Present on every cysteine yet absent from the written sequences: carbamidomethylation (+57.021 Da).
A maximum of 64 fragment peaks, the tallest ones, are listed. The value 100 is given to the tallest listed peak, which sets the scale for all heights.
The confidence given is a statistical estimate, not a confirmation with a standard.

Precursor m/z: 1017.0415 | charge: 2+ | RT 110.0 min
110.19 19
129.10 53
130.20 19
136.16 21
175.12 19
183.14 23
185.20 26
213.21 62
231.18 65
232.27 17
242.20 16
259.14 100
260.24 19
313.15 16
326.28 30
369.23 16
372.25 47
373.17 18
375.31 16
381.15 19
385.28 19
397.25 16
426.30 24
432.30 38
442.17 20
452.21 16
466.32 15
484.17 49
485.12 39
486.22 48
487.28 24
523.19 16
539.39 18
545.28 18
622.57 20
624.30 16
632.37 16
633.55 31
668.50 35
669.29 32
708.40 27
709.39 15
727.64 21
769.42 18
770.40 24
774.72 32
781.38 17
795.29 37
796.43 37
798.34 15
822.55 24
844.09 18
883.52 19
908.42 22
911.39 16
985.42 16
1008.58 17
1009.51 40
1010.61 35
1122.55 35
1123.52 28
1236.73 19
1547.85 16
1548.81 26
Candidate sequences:
- (+26)-TMLNPGSALLTLSYLGAER - strong, 90%
Calculated mass: 2032.0663 Da; Precursor error: +1.0 ppm; Explained intensity: 42%; Bonds covered: 13 of 18; Order taken from the database: T1-M2, P5-A8, A17-E18
Matched peaks: b2 at 259.14, a2 at 231.18, b4 at 486.22, b3 at 372.25, y9 at 1009.51, y4 at 432.30, y7 at 795.29, y10 at 1122.55, y15 2+ at 774.72, y10 13C at 1123.52, y6 at 708.40, y16-H2O 2+ at 822.55, a8 at 770.40, y8 at 908.42, imm Y at 136.16, a9 at 883.52, y1 at 175.12, y5 at 545.28, b8-NH3 at 781.38, y3 at 375.31, b9 at 911.39, y15 at 1547.85, b8 at 798.34

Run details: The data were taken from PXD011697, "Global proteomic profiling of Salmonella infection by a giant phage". Sampled organism(s): Salmonella phage SPN3US. Sample details: material: cells; medium: M9CA medium with glucose. The protease here was trypsin. Spectra were acquired on Orbitrap Fusion Lumos. Low-resolution MS/MS; allow 0.5 m/z on fragment masses.